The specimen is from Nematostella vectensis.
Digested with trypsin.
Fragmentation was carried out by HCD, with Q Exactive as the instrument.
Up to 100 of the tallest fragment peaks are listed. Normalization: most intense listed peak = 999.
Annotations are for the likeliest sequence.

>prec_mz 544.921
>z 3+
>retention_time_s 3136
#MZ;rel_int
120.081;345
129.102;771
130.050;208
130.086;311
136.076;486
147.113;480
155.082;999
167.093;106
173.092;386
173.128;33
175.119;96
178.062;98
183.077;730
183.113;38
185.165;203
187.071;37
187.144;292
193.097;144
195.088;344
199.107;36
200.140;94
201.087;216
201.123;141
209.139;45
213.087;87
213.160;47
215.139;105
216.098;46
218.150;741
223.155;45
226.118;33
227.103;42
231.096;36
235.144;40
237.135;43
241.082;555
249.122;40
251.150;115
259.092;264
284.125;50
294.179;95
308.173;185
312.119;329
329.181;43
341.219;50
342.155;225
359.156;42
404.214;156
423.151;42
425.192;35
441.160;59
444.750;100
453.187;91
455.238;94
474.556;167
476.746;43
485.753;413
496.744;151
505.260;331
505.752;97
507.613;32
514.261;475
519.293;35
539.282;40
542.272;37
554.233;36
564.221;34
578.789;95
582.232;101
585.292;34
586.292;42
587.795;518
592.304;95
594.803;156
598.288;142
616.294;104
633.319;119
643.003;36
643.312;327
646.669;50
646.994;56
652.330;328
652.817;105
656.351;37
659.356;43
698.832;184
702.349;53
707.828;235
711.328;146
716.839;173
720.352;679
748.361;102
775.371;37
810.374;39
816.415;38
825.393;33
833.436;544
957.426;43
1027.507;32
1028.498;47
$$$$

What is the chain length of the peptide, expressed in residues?
Residue count: 15.

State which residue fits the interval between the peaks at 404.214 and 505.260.
The spacing comes out at 101.046. That corresponds to threonine (T), residue mass 101.048.

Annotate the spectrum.
y1 +K at 147.113; y2 +A at 218.150; y4 +GE at 404.214; y5 +T at 505.260; y6 +Q at 633.319; y7 +S at 720.352; y8 +L at 833.436; y9(2+) +H at 485.753; y10 +G at 1027.507; y10(2+) at 514.261; y11(2+) +F at 587.795; y13(2+) +EE at 716.839; b2 +EA at 201.087; y1-18 at 129.102; y1-17 at 130.086; y2-18 at 200.140; y2-17 at 201.123; y3-18 at 329.181; y6-17 at 616.294; y8-17 at 816.415; y9-18(2+) at 476.746; y10-17(2+) at 505.752; y11-18(2+) at 578.789; y12-18(2+) at 643.312; y13-18(2+) at 707.828; b2-18 at 183.077; b3-18 at 312.119; b4-18 at 441.160; a2 at 173.092; internal GH-28 at 167.093; internal GE at 187.071; internal GH at 195.088; internal SQ at 216.098; internal HL-28 at 223.155; internal EE-28 at 231.096; internal EE-18 at 241.082; internal HL at 251.150; internal EE at 259.092; internal GHL at 308.173; internal FGH at 342.155; internal TGEA at 359.156; internal FGHL at 455.238; imm F at 120.081

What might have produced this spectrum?
EAEEFGHLSQTGEAK
Confidence in the match: 0.99
Runners-up: n/a

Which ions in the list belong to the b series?
b2.

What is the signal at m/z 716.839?
The peak at m/z 716.839 is y13(2+): the last 13 residues (EEFGHLSQTGEAK), charge 2+.

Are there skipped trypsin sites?
Count: 0.

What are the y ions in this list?
y1, y2, y4, y5, y6, y7, y8, y9, y10, y11 and y13.